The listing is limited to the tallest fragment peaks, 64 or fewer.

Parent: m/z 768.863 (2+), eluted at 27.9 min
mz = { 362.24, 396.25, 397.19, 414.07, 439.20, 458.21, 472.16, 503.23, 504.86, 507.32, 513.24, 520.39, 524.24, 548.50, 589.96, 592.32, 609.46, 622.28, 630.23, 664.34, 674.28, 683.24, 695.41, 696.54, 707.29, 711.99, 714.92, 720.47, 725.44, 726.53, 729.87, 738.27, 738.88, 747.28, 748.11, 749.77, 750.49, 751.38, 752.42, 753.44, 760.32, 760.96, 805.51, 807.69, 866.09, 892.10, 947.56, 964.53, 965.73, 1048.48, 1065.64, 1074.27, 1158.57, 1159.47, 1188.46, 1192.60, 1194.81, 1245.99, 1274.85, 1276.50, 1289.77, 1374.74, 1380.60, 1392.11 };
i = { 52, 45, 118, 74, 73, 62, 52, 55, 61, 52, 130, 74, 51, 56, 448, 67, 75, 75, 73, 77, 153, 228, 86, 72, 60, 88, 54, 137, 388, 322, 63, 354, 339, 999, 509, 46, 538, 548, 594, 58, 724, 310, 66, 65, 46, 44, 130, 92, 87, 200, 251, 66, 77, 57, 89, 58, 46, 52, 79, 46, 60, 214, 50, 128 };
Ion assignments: 362.24 [y3 +NTK], 592.32 [y5 +TE], 964.53 [y8 +SER], 1065.64 [y9 +T], 589.96 [y10²⁺ +I], 683.24 [y12²⁺ +GE], 472.16 [b4], 947.56 [y8-NH3], 1048.48 [y9-NH3], 1158.57 [b10-NH3], 760.32 [precursor-H2O²⁺], 1159.47 [b10-NH3 13C]
Suggested sequence: (carb)-EGEITSERTENTK
ID confidence: more likely than not, 80%
Could also be: nothing close

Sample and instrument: The sample comes from Bacillus subtilis subsp. subtilis str. 168. Protease for the digest: trypsin. Frag. method: CID. Fragment masses are of low resolution, good to about 0.5 m/z.